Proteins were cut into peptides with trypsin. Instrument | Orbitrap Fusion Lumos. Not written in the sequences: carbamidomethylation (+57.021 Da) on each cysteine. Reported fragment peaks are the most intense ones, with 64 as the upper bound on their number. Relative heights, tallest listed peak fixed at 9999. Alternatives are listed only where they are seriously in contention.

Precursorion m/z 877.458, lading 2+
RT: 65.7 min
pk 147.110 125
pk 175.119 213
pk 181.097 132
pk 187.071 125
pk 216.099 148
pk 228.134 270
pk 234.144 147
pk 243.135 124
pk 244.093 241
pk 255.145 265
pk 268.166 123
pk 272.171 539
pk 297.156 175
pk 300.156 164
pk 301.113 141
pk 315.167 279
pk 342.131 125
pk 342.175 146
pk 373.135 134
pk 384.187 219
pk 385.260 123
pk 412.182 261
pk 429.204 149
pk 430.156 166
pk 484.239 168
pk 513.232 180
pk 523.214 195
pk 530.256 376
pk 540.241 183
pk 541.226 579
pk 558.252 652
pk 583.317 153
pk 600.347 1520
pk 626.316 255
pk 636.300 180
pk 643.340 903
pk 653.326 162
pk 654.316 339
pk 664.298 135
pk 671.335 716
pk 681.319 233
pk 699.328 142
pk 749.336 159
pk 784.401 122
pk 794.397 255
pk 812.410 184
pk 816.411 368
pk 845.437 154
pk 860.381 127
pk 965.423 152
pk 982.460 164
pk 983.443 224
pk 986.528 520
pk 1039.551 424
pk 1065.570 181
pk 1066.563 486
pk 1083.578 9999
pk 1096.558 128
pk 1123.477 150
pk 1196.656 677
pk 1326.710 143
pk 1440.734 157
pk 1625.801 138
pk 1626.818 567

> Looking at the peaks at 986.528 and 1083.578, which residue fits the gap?
Difference 97.050, in line with proline (P) (residue mass 97.053).

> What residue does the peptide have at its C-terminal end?
R (arginine).

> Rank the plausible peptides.
KGENEIPGLTDNTIPR
Confidence in the match: almost certain

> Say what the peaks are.
175.119 is y1+, 187.071 is int GE, 216.099 is int NT, 243.135 is int EI, 244.093 is int EN, 255.145 is y2-NH3+, 268.166 is int IPG, 272.171 is y2+, 297.156 is b3-H2O+, 301.113 is int GEN, 315.167 is b3+, 373.135 is int ENE, 385.260 is y3+, 412.182 is b4-NH3+, 429.204 is b4+, 430.156 is int GENE, 484.239 is int PGLTD, 530.256 is a5+, 540.241 is b5-H2O+, 541.226 is b5-NH3+, 558.252 is b5+, 583.317 is y5-NH3+, 600.347 is y5+, 643.340 is a6+, 653.326 is b6-H2O+, 654.316 is b6-NH3+, 671.335 is b6+, 816.411 is y7+, 986.528 is y9+, 1039.551 is b10+, 1065.570 is y10-H2O+, 1066.563 is y10-NH3+, 1083.578 is y10+, 1196.656 is y11+, 1625.801 is y15+

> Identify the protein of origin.
Small ribosomal subunit protein eS6 (g.19560, A0A1B6F914, Cuerna arida), residues 116 to 131.

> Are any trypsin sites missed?
Yes: after K1 (1 in all).

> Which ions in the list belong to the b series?
b3, b4, b5, b6 and b10.

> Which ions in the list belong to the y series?
y1, y2, y3, y5, y7, y9, y10, y11 and y15.